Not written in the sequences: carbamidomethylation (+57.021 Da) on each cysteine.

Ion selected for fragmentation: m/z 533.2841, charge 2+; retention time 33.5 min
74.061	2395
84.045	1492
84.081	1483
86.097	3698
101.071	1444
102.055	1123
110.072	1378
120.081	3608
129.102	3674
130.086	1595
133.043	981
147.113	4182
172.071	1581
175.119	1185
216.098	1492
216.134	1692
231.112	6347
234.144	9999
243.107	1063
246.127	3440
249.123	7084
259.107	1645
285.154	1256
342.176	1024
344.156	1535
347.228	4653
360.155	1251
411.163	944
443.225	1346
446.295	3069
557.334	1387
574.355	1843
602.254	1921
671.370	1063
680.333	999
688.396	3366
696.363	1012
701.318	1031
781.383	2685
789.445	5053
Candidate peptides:
  EFTNQVISK [confident, 99%]
PTMs: none
Chemical formula: C47H76N12O16
Calculated mass: 1064.5502 Da
Explained intensity: 78%
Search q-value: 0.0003
Protein's organism: Nasonia vitripennis
Order not shown by the fragments: E1-F2
Assigned peaks:
74.06  immonium T
84.05  immonium E-H2O
84.08  immonium K-NH3
86.10  immonium L/I
101.07  immonium Q
102.06  a1
120.08  immonium F
129.10  y1-H2O
130.09  y1-NH3
147.11  y1
216.10  internal-TN
216.13  y2-H2O
234.14  y2
243.11  internal-NQ
249.12  a2
259.11  b2-H2O
342.18  internal-NQV
344.16  internal-TNQ
347.23  y3
360.16  b3-H2O
443.23  internal-TNQV
446.30  y4
557.33  y5-NH3
574.36  y5
602.25  b5-H2O
671.37  y6-NH3
688.40  y6
701.32  b6-H2O
789.45  y7

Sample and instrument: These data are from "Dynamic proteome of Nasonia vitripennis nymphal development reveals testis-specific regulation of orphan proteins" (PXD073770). Organism(s): Nasonia vitripennis. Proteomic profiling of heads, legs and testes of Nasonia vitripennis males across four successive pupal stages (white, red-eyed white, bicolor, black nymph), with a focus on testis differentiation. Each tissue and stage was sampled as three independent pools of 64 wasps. The peptides result from digestion with trypsin. Instrument | Q Exactive HF.